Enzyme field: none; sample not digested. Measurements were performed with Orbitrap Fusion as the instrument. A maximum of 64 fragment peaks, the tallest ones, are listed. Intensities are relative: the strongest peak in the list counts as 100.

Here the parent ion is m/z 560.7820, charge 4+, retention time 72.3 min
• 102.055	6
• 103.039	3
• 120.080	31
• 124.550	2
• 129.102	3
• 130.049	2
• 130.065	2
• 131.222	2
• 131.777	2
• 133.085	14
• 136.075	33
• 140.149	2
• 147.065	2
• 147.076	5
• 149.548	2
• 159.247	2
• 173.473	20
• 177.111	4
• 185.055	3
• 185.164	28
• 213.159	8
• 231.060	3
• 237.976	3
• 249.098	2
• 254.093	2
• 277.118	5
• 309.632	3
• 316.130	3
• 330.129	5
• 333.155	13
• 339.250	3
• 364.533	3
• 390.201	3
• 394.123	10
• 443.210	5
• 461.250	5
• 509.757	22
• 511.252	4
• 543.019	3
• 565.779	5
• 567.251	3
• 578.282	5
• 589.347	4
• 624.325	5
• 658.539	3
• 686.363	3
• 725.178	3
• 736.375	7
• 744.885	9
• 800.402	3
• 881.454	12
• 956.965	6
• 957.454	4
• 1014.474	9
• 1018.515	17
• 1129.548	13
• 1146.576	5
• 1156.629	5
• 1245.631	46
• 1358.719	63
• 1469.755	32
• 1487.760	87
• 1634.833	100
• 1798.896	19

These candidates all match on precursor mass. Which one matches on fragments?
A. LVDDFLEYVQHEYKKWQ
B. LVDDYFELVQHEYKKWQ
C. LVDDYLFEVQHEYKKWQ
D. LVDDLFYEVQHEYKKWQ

B, which is LVDDYFELVQHEYKKWQ. Tally of matched b and y ions: 13 for A, 16 for B, 14 for C and 13 for D.

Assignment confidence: 99%
What each peak is: 102.055 immonium E; 120.080 immonium F; 130.049 y1-NH3; 136.075 immonium Y; 147.076 y1; 185.164 a2; 213.159 b2; 231.060 int DD; 277.118 int FE; 316.130 y2-NH3; 330.129 int VDD; 333.155 y2; 390.201 int FEL; 394.123 int DDY; 443.210 b4; 461.250 y3; 509.757 y7++; 589.347 y4; 881.454 y6; 956.965 y14++; 1014.474 y15++; 1018.515 y7; 1129.548 y8-NH3; 1146.576 y8; 1245.631 y9; 1358.719 y10; 1469.755 y11-H2O; 1487.760 y11; 1634.833 y12